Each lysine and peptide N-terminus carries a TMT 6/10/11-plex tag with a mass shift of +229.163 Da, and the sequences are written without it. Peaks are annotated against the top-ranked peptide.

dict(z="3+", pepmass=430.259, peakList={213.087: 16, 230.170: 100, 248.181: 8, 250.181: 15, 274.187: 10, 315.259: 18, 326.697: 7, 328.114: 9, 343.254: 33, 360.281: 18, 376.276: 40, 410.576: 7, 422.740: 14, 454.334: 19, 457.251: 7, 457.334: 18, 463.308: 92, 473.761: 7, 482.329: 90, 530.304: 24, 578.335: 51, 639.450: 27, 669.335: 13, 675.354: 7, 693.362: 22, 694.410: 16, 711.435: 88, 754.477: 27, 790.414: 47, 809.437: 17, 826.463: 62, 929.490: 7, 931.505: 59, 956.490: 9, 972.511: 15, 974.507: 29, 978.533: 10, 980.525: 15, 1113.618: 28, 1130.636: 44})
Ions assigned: 213.087 [internal PD] | 230.170 [whole tag] | 250.181 [b(2)++] | 315.259 [a(1)] | 328.114 [internal PDD] | 343.254 [b(1)] | 376.276 [y(1)] | 457.251 [b(6)++] | 463.308 [y(2)] | 473.761 [y(6)++] | 482.329 [b(2)-NH3] | 578.335 [y(3)] | 675.354 [y(4)-H2O] | 693.362 [y(4)] | 694.410 [b(4)-NH3] | 711.435 [b(4)] | 790.414 [y(5)] | 809.437 [b(5)-NH3] | 826.463 [b(5)] | 929.490 [y(6)-NH3]
Shortlist:
1) LRPDDSK: 0.99
PTMs: only the fixed ones
Share of listed intensity explained: 65%
Cleavages seen: 6 of 6
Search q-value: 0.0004

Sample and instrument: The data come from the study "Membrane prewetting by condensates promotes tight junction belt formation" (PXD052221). organism=Canis lupus familiaris. Sample conditions: strain: MDCK-II. For digestion, trypsin was used. The instrument used was Orbitrap Fusion Lumos.